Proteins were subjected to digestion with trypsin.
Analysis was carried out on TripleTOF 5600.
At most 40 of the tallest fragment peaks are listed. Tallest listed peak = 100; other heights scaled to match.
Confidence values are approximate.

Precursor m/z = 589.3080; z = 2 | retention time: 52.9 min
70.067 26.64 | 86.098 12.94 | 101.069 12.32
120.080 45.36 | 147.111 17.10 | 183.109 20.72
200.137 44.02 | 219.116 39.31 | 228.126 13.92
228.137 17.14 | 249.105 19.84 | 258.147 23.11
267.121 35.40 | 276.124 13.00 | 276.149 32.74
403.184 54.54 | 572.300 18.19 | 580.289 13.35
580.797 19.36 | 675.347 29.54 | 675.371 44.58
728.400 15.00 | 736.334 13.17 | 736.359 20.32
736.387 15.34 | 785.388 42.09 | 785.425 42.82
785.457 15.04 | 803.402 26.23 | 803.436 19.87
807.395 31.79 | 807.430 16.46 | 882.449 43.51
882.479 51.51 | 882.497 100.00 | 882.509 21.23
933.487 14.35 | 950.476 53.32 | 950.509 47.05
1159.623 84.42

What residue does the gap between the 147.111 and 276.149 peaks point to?
gap=129.038; residue=glutamate (E); residue mass=129.043

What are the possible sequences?
1. QVFQSAQLEK [99%]

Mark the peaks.
147.111: y1 | 276.149: y2 | 675.371: y6 | 803.436: y7 | 950.509: y8 | 228.137: b2 | 258.147: y2-H2O | 785.425: y7-H2O | 933.487: y8-NH3 | 572.300: b5-H2O | 101.069: a1 | 200.137: a2 | 580.797: prec-NH3²⁺ | 86.098: L/I immonium | 120.080: F immonium

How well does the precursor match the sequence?
The computed m/z is 589.3142; the error is therefore -10.6 ppm.